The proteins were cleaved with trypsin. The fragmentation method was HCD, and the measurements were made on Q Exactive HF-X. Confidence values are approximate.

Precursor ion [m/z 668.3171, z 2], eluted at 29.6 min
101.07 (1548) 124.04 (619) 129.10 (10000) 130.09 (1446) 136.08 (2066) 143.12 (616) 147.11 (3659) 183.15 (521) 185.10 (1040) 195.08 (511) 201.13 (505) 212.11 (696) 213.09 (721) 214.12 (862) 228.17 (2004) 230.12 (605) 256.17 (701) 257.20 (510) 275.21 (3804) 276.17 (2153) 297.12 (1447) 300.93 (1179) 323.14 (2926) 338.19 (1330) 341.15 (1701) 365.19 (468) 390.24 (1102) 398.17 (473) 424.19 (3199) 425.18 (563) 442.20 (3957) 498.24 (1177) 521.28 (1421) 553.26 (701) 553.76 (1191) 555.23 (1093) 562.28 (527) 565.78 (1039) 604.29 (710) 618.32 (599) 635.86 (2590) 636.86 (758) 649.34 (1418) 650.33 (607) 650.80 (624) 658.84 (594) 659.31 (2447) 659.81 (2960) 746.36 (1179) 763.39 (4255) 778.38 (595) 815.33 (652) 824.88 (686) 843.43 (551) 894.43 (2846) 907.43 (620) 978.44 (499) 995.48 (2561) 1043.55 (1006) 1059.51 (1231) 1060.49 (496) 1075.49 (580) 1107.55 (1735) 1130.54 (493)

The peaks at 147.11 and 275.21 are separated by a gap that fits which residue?
The distance between the peaks is 128.10, which fits the residue mass of lysine (K), 128.09.

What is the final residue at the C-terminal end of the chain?
Lysine (K)

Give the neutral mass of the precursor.
1334.620 Da [(m/z − 1.00728) × 2].

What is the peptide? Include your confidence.
1. [Gln->pyro-Glu]-QTQTMNQMDKK, probability 99%

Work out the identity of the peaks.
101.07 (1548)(imm Q) 124.04 (619)(unassigned) 129.10 (10000)(y1-H2O) 130.09 (1446)(y1-NH3) 136.08 (2066)(unassigned) 143.12 (616)(unassigned) 147.11 (3659)(y1) 183.15 (521)(unassigned) 185.10 (1040)(a2) 195.08 (511)(b2-H2O) 201.13 (505)(unassigned) 212.11 (696)(int(TQ-H2O)) 213.09 (721)(b2) 214.12 (862)(unassigned) 228.17 (2004)(unassigned) 230.12 (605)(int(TQ)) 256.17 (701)(unassigned) 257.20 (510)(y2-H2O) 275.21 (3804)(y2) 276.17 (2153)(unassigned) 297.12 (1447)(unassigned) 300.93 (1179)(unassigned) 323.14 (2926)(b3-H2O) 338.19 (1330)(unassigned) 341.15 (1701)(b3) 365.19 (468)(unassigned) 390.24 (1102)(y3) 398.17 (473)(unassigned) 424.19 (3199)(b4-H2O) 425.18 (563)(b4-NH3) 442.20 (3957)(b4) 498.24 (1177)(y8^2) 521.28 (1421)(y4) 553.26 (701)(y9-H2O^2) 553.76 (1191)(y9-NH3^2) 555.23 (1093)(b5-H2O) 562.28 (527)(y9^2) 565.78 (1039)(unassigned) 604.29 (710)(y10-NH3^2) 618.32 (599)(unassigned) 635.86 (2590)(unassigned) 636.86 (758)(unassigned) 649.34 (1418)(y5) 650.33 (607)(unassigned) 650.80 (624)(unassigned) 658.84 (594)(unassigned) 659.31 (2447)(prec-H2O^2) 659.81 (2960)(prec-NH3^2) 746.36 (1179)(y6-NH3) 763.39 (4255)(y6) 778.38 (595)(unassigned) 815.33 (652)(unassigned) 824.88 (686)(unassigned) 843.43 (551)(unassigned) 894.43 (2846)(y7) 907.43 (620)(unassigned) 978.44 (499)(unassigned) 995.48 (2561)(y8) 1043.55 (1006)(unassigned) 1059.51 (1231)(unassigned) 1060.49 (496)(unassigned) 1075.49 (580)(unassigned) 1107.55 (1735)(unassigned) 1130.54 (493)(unassigned)

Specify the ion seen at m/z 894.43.
m/z 894.43 is labelled y7, which refers to the last 7 residues (MNQMDKK), charge 1+.

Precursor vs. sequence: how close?
The expected m/z is 668.3052, making the error +17.8 ppm.

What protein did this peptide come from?
GTP diphosphokinase (CKN69_09615, A0A2R8A0M7, Carnobacterium divergens), residues 564 to 574; number of other genes with the same peptide: 1.

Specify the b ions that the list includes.
b2, b3 and b4.